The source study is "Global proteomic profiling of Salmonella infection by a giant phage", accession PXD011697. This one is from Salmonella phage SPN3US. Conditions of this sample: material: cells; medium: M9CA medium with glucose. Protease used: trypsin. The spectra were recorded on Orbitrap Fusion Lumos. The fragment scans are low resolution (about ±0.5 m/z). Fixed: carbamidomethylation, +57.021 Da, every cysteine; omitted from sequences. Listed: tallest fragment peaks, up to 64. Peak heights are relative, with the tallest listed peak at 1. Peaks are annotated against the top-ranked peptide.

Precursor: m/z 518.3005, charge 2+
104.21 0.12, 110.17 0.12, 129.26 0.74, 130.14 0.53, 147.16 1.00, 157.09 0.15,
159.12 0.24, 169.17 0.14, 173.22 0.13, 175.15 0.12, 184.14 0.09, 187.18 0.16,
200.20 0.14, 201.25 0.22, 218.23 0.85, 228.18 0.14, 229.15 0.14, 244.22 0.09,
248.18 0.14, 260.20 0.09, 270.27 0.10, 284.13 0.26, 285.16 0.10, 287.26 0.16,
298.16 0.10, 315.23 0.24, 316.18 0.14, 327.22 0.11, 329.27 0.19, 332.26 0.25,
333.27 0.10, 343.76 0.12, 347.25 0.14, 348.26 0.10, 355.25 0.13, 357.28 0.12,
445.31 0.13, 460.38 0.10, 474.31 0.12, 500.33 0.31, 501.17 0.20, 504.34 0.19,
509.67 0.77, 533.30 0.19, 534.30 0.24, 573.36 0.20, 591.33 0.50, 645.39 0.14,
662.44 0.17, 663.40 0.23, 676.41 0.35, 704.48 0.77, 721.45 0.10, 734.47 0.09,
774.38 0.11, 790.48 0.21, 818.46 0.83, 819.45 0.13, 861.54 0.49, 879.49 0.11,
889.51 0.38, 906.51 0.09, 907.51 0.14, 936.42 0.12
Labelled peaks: 147.16 -> y1+, 218.23 -> y2+, 332.26 -> y3+, 445.31 -> y4+, 879.49 -> y8+, 357.28 -> b3+, 504.34 -> b4+, 591.33 -> b5+, 704.48 -> b6+, 818.46 -> b7+, 889.51 -> b8+, 200.20 -> y2-H2O+, 315.23 -> y3-NH3+, 662.44 -> y6-NH3+, 573.36 -> b5-H2O+, 329.27 -> a3+, 129.26 -> a1+ or y1-H2O+, 509.67 -> precursor-H2O++, 819.45 -> b7+ 13C
Best hit: RTVFSLNAK
Posterior probability: 98%
Other contenders: nothing close
PTMs: none; Chemical formula: C46H78N14O13; Theoretical neutral mass: 1034.5873 Da; Explained intensity: 51%; Cleavages seen: 7 of 8; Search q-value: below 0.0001; Protein match: Putative major capsid protein (SPN3US_0075, G5DEG8); Protein's organism: Salmonella phage; Neutral mass: 1034.586 Da; Residues whose order the peaks leave open: T2-V3